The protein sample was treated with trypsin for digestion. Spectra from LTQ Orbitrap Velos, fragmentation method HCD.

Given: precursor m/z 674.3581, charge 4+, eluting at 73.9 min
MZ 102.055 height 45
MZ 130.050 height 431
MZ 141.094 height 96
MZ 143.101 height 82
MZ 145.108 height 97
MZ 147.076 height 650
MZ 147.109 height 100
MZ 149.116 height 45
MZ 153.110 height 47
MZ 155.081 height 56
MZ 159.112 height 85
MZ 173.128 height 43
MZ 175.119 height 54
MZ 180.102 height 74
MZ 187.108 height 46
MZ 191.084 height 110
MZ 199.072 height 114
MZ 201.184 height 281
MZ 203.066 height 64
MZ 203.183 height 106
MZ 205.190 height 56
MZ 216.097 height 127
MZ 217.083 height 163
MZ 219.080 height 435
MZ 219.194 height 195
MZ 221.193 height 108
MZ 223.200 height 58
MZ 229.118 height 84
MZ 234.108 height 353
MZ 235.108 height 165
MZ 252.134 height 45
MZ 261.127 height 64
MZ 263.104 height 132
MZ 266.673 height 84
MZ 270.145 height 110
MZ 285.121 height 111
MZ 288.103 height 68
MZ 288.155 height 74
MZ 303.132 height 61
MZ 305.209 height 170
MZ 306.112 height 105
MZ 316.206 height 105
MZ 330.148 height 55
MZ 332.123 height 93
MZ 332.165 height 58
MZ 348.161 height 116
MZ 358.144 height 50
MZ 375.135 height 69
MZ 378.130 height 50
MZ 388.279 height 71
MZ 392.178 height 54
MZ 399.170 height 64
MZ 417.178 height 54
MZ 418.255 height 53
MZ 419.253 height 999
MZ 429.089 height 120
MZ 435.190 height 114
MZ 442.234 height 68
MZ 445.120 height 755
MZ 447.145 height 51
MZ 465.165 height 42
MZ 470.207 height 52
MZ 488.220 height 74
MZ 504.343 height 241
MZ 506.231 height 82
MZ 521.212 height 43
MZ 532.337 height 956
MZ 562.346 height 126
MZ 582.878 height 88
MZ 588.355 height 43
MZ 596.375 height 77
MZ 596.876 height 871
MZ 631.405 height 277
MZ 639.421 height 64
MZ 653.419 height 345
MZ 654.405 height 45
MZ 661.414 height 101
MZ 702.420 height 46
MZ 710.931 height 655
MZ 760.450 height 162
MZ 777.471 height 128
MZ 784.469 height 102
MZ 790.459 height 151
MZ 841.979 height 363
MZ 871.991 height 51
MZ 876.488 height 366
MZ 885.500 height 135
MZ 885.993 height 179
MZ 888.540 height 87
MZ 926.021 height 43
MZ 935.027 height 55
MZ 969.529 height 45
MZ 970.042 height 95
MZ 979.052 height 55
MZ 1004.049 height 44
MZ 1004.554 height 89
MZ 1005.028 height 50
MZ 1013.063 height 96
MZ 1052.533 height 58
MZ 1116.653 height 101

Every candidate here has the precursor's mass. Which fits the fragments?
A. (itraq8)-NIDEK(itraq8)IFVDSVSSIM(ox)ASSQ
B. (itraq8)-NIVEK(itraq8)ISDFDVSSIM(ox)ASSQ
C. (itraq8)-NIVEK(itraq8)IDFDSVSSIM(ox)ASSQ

Select C ((itraq8)-NIVEK(itraq8)IDFDSVSSIM(ox)ASSQ). Matched b and y ions: 10 for A, 11 for B and 14 for C.

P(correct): 99%
Peak identities: 102.06 imm E | 130.05 y1-NH3 | 147.08 y1 | 159.11 int(SV-CO) | 187.11 int(SV) | 191.08 int(M(ox)A-CO) | 203.07 int(DS) | 216.10 y2-H2O | 217.08 y2-NH3 | 219.08 int(M(ox)A) | 229.12 int(VE) | 234.11 y2 | 235.11 int(DF-CO) | 261.13 int(IM(ox)) | 263.10 int(DF) | 270.15 int(SSI-H2O) | 288.10 int(M(ox)AS-H2O) | 288.16 int(SSI) | 303.13 y3-H2O | 305.21 tag ion | 306.11 int(M(ox)AS) | 330.15 int(SIM(ox)-H2O) | 332.17 int(IM(ox)A) | 348.16 int(SIM(ox)) | 378.13 int(DFD) | 392.18 y4 | 419.25 b1 | 435.19 int(SSIM(ox)) | 465.17 int(DFDS) | 504.34 a2 | 532.34 b2 | 562.35 int(EK(itraq8)) | 596.88 b5^2+ | 631.41 b3 | 653.42 b6^2+ | 661.41 int(VEK(itraq8)) | 702.42 b7-NH3^2+ | 710.93 b7^2+ | 760.45 b4 | 784.47 b8^2+ | 790.46 int(EK(itraq8)ID) | 841.98 b9^2+ | 876.49 b10-H2O^2+ | 885.50 b10^2+ | 885.99 b10^2+ M+1 | 926.02 b11-H2O^2+ | 935.03 b11^2+ | 969.53 b12-H2O^2+ | 970.04 b12-NH3^2+ | 1013.06 b13-H2O^2+